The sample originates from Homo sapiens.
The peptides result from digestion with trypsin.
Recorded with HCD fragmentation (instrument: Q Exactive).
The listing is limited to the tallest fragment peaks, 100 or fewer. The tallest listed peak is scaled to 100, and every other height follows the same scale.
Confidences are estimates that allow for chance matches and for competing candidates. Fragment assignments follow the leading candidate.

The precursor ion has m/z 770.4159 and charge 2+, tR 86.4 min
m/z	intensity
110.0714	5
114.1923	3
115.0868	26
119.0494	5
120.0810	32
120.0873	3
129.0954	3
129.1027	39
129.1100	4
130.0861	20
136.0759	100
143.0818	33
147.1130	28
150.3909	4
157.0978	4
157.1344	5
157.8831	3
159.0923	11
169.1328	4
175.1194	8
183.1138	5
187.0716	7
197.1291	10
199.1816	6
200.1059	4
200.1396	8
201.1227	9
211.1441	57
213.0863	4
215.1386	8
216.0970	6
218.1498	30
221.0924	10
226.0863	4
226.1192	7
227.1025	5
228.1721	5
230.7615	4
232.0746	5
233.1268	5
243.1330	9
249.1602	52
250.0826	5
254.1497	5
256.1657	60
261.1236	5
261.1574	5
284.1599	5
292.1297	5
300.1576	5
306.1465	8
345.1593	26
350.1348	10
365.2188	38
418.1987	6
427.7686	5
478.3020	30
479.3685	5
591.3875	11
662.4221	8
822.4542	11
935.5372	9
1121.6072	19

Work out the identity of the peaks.
y1 = 147.1130, y2 = 218.1498, y3 = 365.2188, y4 = 478.3020, y5 = 591.3875, y6 = 662.4221, y7 = 822.4542, y8 = 935.5372, y10 = 1121.6072, b2 = 143.0818, b3 = 256.1657, y1-18 = 129.1027, y1-17 = 130.0861, y2-18 = 200.1396, y2-17 = 201.1227, a2 = 115.0868, a3 = 228.1721, internal GE = 187.0716, internal EL-28 = 215.1386, internal YG = 221.0924, internal C[+57.0215]A = 232.0746, internal EL = 243.1330, internal LF = 261.1574, internal GEL = 300.1576, internal LC[+57.0215]A = 345.1593, internal YGE = 350.1348, imm(F) = 120.0810, imm(Y) = 136.0759

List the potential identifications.
AALYGELC[+57.0215]ALLFAK - 99%

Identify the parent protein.
Amyloid protein-binding protein 2 (APPBP2, Q92624), residues 206 to 219.

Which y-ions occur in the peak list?
y1, y2, y3, y4, y5, y6, y7, y8 and y10.

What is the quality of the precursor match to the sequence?
Expected m/z 770.4156; deviation +0.4 ppm.

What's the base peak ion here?
m/z 136.0759 is identified as imm(Y), representing the immonium ion of tyrosine.